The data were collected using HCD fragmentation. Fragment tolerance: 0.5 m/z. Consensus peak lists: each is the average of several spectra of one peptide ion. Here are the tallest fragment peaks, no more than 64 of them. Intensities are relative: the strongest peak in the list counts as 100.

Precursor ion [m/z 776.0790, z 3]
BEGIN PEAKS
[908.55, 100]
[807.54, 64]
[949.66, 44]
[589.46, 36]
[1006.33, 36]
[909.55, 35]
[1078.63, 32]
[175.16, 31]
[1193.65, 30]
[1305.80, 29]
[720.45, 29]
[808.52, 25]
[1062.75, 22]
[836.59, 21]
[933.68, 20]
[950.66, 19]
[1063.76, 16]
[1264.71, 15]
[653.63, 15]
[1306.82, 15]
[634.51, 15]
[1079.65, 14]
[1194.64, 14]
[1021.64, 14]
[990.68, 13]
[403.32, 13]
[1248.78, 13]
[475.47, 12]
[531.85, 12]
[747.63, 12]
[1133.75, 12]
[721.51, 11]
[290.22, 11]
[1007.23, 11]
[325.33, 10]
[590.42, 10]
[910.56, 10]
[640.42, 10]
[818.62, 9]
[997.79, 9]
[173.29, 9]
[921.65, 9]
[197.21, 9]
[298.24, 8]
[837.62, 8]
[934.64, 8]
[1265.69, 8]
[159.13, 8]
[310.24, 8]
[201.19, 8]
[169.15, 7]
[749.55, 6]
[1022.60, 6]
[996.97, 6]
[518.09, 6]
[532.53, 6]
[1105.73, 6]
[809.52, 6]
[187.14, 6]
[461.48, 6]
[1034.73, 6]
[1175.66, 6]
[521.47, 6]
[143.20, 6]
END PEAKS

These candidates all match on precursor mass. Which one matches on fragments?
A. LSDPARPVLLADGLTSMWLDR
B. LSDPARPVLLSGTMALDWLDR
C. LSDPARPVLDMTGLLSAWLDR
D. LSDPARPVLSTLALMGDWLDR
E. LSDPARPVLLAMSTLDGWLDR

A.

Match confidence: very strong, 99%
What each peak is: y1 at 175.16; y2 at 290.22; y3 at 403.32; y4 at 589.46; y5 at 720.45; y6 at 807.54; y7 at 908.55; y8 at 1021.64; y9 at 1078.63; y10 at 1193.65; y11 at 1264.71; y18^2+ at 1006.33; b2 at 201.19; b6 at 640.42; b8 at 836.59; b9 at 949.66; b9^2+ at 475.47; b10 at 1062.75; b10^2+ at 531.85; b11 at 1133.75; b12 at 1248.78; b13 at 1305.80; b13^2+ at 653.63; y10-18 at 1175.66; b3-18 at 298.24; b8-18 at 818.62; a2 at 173.29; a9 at 921.65; immonium W at 159.13; y4 13C at 590.42; y5 13C at 721.51; y6 13C at 808.52; b8 13C at 837.62; y7 13C at 909.55; b9 13C at 950.66; y8 13C at 1022.60; y9 13C at 1079.65; y10 13C at 1194.64; y11 13C at 1265.69; b13 13C at 1306.82